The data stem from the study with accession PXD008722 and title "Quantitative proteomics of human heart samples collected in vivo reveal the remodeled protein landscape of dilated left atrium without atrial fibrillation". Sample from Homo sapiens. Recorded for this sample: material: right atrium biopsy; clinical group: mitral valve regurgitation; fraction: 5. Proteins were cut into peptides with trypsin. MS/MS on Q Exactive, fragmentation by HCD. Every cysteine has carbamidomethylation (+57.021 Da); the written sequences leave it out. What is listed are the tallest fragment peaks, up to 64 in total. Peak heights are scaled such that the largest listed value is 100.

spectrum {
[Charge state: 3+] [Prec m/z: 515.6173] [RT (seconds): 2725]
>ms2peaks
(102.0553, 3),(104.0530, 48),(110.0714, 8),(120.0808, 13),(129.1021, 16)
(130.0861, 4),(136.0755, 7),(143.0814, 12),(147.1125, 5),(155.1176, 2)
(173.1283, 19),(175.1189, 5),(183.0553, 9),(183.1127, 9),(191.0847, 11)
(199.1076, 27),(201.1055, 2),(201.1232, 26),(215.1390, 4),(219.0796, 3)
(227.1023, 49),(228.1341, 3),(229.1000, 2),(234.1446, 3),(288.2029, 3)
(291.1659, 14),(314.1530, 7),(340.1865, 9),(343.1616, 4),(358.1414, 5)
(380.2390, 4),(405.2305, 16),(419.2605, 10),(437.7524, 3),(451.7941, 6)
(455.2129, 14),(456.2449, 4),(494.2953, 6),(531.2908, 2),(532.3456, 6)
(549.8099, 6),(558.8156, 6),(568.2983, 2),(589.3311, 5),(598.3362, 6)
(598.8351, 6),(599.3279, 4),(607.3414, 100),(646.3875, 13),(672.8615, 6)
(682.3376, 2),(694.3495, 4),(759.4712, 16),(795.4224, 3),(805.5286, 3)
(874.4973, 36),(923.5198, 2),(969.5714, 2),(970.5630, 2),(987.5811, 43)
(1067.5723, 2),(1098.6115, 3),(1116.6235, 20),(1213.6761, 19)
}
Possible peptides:
* ISMPEIDLNLKGSK (prob. 99%)
Modified residues: none
Chemical formula: C67H117N17O22S
Calculated mass: 1543.8280 Da
Error: +1.4 ppm
Matched intensity: 87%
Bonds covered: 12 of 13
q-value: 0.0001
Protein match: Neuroblast differentiation-associated protein AHNAK (AHNAK, Q09666)
Species: Homo sapiens
Precursor neutral mass: 1543.830 Da
Peak assignments:
ion	m/z
y(11) 2+	607.3414
internal PE	227.1023
imm. M	104.0530
y(9)	987.5811
y(8)	874.4973
internal PE-CO	199.1076
b(2)	201.1232
y(10)	1116.6235
a(2)	173.1283
y(11)	1213.6761
y(1)-H2O	129.1021
y(11) 3+	405.2305
y(7)	759.4712
internal PEID	455.2129
y(3)	291.1659
y(6)	646.3875
internal SM-CO	191.0847
y(4)	419.2605
internal PEI	340.1865
b(2)-H2O	183.1127
b(3)-H2O	314.1530
y(5)	532.3456
y(11)-H2O 2+ iso1	598.8351
y(10) 2+	558.8156
y(9) 2+	494.2953
y(12) 2+	672.8615
y(10)-H2O 2+	549.8099
y(11)-H2O 2+	598.3362
y(1)	147.1125
internal MPE	358.1414
y(7) 2+	380.2390
internal IDLN	456.2449
internal DLN	343.1616
y(1)-NH3	130.0861
y(10)-H2O	1098.6115
internal LN	228.1341
internal SM	219.0796
imm. E	102.0553
y(8) 2+	437.7524
y(2)	234.1446
y(9)-H2O	969.5714
internal PEIDL	568.2983
internal MP-CO	201.1055
internal MP	229.1000
internal PEIDLN	682.3376
y(9)-NH3	970.5630